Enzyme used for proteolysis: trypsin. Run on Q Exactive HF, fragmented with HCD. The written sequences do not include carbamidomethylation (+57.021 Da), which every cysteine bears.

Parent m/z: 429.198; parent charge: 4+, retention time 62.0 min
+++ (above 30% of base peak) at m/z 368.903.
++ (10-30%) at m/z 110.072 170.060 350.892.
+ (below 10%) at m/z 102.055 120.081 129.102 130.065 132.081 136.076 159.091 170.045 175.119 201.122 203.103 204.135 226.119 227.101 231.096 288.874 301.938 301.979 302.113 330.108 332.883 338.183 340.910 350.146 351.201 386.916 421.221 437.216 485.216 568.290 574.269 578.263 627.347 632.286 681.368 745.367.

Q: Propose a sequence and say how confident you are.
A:
1) WDKESGEHLFM[Oxidation]YR (99%)

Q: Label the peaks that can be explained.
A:
* 110.072 = Imm-H
* 159.091 = Imm-W
* 120.081 = Imm-F
* 568.290 = y(4)-CH4SO
* 632.286 = y(4)
* 136.076 = Imm-Y
* 175.119 = y(1)
* 485.216 = y(3)
* 421.221 = y(3)-CH4SO
* 681.368 = y(5)-CH4SO
* 745.367 = y(5)
* 302.113 = b(2)
* 338.183 = y(2)
* 102.055 = Imm-E
* 578.263 = y(9)++